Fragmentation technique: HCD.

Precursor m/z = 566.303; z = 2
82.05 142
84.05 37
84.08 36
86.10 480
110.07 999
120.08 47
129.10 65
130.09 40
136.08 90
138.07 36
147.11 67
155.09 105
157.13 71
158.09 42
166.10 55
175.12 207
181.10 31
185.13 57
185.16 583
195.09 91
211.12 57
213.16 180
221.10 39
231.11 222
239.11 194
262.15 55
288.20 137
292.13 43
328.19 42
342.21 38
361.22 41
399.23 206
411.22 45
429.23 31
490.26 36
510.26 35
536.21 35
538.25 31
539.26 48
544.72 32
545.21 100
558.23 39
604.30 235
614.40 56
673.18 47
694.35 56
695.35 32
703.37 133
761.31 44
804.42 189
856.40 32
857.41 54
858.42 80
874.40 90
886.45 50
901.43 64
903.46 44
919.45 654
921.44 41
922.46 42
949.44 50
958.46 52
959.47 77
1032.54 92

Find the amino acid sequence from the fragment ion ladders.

The uncharged mass of the precursor at m/z 566.303 (2+) is 1130.591 Da.

With water plus a proton (19.018) as the starting point, the y ladder from the C-terminus reads:
y1 175.12: +156.10 = R
y2 262.15: +87.03 = S
y3 361.22: +99.07 = V
y4 490.26: +129.04 = E
y5 604.30: +114.04 = N
y6 703.37: +99.07 = V
y7 804.42: +101.05 = T
y8 919.45: +115.03 = D
y9 1032.54: +113.09 = L/I
Gap between the last y ion and the whole peptide (MH+): 99.06 = V

b ladder, starting at 1.007 for a proton, read from the N-terminus:
b2 213.16: +212.15 = a gap that may be L/I + V (this step gives no order)
b3 328.19: +115.03 = D
b4 429.23: +101.04 = T

VLDTVNEVSR matches; calculated mass 1130.593 Da. These steps cannot tell L from I.

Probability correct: 99%
Explained peaks:
84.05 imm(E-H2O)
86.10 imm(L/I)
158.09 y1-NH3
175.12 y1
185.16 a2
213.16 b2
262.15 y2
328.19 b3
361.22 y3
411.22 b4-H2O
429.23 b4
490.26 y4
604.30 y5
703.37 y6
804.42 y7
901.43 y8-H2O
919.45 y8
1032.54 y9